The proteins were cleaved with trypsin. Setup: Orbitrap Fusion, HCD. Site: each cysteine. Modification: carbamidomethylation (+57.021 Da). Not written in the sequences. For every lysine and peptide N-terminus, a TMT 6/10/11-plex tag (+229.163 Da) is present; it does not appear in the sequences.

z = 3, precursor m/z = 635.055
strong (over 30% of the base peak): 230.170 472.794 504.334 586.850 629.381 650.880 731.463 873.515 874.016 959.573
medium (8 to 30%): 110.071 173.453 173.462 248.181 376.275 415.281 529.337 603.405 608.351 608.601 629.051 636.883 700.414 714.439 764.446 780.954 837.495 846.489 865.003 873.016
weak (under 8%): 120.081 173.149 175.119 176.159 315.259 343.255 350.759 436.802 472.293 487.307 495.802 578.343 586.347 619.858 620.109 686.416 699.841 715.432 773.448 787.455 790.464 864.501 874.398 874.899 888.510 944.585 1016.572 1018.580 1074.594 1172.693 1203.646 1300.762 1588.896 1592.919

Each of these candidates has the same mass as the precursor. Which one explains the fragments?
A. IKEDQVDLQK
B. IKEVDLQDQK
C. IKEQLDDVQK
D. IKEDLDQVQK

D.

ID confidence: very strong, 99%
Labelled peaks: [(230.170, "whole tag"), (315.259, "a1"), (343.255, "b1"), (350.759, "b2(2+)"), (376.275, "y1"), (415.281, "b3(2+)"), (472.794, "b4(2+)"), (487.307, "y2-NH3"), (504.334, "y2"), (529.337, "b5(2+)"), (578.343, "b6-NH3(2+)"), (586.850, "b6(2+)"), (603.405, "y3"), (629.051, "precursor-H2O(3+)"), (629.381, "precursor-NH3(3+)"), (650.880, "b7(2+)"), (700.414, "b8(2+)"), (714.439, "y4-NH3"), (731.463, "y4"), (764.446, "b9(2+)"), (780.954, "y9(2+)"), (846.489, "y5"), (944.585, "b4"), (959.573, "y6"), (1074.594, "y7"), (1172.693, "b6"), (1203.646, "y8"), (1300.762, "b7")]